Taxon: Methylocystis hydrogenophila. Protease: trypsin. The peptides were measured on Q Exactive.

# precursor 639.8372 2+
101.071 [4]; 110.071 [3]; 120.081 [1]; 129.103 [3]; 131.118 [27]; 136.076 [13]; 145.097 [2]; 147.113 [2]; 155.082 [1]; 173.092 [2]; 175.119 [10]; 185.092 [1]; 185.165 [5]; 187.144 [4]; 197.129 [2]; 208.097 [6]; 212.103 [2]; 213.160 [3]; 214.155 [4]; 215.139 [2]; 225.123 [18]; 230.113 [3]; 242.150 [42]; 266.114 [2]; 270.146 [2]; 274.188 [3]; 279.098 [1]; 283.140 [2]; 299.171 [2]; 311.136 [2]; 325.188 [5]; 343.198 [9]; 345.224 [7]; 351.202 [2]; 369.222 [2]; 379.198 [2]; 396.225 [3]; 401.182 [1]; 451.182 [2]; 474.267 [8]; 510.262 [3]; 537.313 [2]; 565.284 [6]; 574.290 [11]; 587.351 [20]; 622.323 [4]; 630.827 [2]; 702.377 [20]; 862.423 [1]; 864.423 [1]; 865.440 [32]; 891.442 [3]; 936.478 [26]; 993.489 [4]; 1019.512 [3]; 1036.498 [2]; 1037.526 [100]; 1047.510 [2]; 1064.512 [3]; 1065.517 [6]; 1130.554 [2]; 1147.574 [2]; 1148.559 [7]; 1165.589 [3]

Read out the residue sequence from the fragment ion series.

In neutral form, the 2+ precursor at m/z 639.8372 has a mass of 1277.660 Da.

y series (read from the C-terminus; start 19.018, water plus a proton):
y1 175.119: +156.101 = R
y2 274.188: +99.069 = V
y3 345.224: +71.036 = A
y4 474.267: +129.043 = E
y5 587.351: +113.084 = L/I
y6 702.377: +115.026 = D
y7 865.440: +163.063 = Y
y8 936.478: +71.038 = A
y9 1037.526: +101.048 = T
y10 1165.589: +128.063 = Q
Delta (MH+ - last y): 113.08 = L/I

b series, N-terminal end first, starting from the mass of a proton (1.007):
b2 242.150: +241.143 = tentatively L/I + Q, order unknown
b3 343.198: +101.048 = T

The sequence assigned to this spectrum is IQTAYDIEAVR, and its computed mass is 1277.662 Da. Caveat: nothing in these steps tells L from I.

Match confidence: very high
Marked peaks: 175.119 = y1, 274.188 = y2, 345.224 = y3, 474.267 = y4, 587.351 = y5, 702.377 = y6, 865.440 = y7, 936.478 = y8, 1037.526 = y9, 1165.589 = y10, 242.150 = b2, 343.198 = b3, 1019.512 = y9-H2O, 510.262 = y9-H2O++, 1147.574 = y10-H2O, 1148.559 = y10-NH3, 574.290 = y10-H2O++, 225.123 = b2-NH3, 325.188 = b3-H2O, 396.225 = b4-H2O, 214.155 = a2, 630.827 = p-H2O++, 145.097 = int(TA-CO), 155.082 = int(TA-H2O), 173.092 = int(TA), 212.103 = int(QT-H2O), 230.113 = int(QT), 279.098 = int(YD), 451.182 = int(TAYD), 101.071 = immonium Q, 136.076 = immonium Y